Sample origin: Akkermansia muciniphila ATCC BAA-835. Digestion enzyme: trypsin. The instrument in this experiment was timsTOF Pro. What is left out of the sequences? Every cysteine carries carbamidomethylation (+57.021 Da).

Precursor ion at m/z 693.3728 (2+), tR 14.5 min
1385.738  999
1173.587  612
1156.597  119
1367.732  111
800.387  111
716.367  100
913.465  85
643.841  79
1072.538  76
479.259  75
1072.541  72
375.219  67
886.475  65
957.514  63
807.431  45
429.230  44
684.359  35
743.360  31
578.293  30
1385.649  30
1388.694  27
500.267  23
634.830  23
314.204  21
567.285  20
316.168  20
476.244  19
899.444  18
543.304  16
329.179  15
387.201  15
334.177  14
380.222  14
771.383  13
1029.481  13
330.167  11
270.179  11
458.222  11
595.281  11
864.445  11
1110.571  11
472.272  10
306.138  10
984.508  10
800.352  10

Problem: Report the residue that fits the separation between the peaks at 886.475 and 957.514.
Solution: They sit 71.039 apart, and that matches alanine (A) (residue mass 71.037).

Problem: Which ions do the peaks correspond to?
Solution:
ion	m/z
y3	375.22
y6	716.37
y8	886.48
y9	957.51
y9^2	479.26
y10	1072.54
y11	1173.59
y12^2	643.84
b3	314.20
b4	429.23
b5	500.27
b8	807.43
b9	864.45
b11	1110.57
y11-H2O^2	578.29
y12-H2O^2	634.83
a5	472.27
prec-H2O^2	684.36
prec	1385.74
internal-ITN[Deamidated]	330.17

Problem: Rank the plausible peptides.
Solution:
1) VITN[Deamidated]AGLHGFVEK - 99%

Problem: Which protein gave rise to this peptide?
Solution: Sec translocon accessory complex subunit YajC (Amuc_0275, B2UMR1), residues 70 to 82.

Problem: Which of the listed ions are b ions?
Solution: b3, b4, b5, b8, b9 and b11.